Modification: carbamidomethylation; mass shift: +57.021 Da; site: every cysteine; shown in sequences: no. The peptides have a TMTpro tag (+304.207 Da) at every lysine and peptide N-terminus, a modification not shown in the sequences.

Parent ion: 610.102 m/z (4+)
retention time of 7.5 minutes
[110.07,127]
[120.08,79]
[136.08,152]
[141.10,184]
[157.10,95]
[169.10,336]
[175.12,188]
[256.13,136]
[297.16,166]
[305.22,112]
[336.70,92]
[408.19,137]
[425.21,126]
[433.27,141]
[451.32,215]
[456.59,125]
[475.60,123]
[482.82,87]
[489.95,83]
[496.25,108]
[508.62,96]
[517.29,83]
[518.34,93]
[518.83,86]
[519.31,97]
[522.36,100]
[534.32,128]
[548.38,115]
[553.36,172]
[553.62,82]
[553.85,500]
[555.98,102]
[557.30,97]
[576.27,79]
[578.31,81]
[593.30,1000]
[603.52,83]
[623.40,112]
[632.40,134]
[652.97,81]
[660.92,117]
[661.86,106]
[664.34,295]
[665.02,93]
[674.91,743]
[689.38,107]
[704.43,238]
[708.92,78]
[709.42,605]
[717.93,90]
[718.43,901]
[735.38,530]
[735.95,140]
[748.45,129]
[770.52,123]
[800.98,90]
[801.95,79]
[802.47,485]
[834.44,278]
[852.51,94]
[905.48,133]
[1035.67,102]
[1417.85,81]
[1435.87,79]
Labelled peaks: 175.12 (y1) | 425.21 (y3) | 496.25 (y4) | 593.30 (y5) | 297.16 (y5^2) | 664.34 (y6) | 735.38 (y7) | 834.44 (y8) | 905.48 (y9) | 770.52 (b4) | 482.82 (b6^2) | 1035.67 (b7) | 518.34 (b7^2) | 553.85 (b8^2) | 674.91 (b10^2) | 1435.87 (b11) | 718.43 (b11^2) | 802.47 (b13^2) | 408.19 (y3-NH3) | 576.27 (y5-NH3) | 1417.85 (b11-H2O) | 709.42 (b11-H2O^2) | 141.10 (internal-PA-CO) | 169.10 (internal-PA) | 256.13 (internal-SPA) | 136.08 (immonium Y) | 305.22 (cleaved tag)
First choice: VRPLPPAAIESPAVAAPAYSR
Confidence: high
Formula: C105[13C]7H182N28[15N]2O30 | Calculated mass: 2436.3814 Da | Matched intensity: 65% | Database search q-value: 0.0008 | Organism: Homo sapiens | Neutral mass: 2436.379 Da | Order taken from the database: V1-L4, I9-E10, Y19-S20

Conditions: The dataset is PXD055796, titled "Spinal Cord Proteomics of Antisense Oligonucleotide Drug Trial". Material from Homo sapiens was analysed. Conditions of this sample: run type: fraction series; material: spinal cord tissue; extract: high-pH reversed-phase peptide fraction; fraction: 05. enzyme=trypsin. Mass spectrometer: Orbitrap Astral. Fragmentation method: HCD.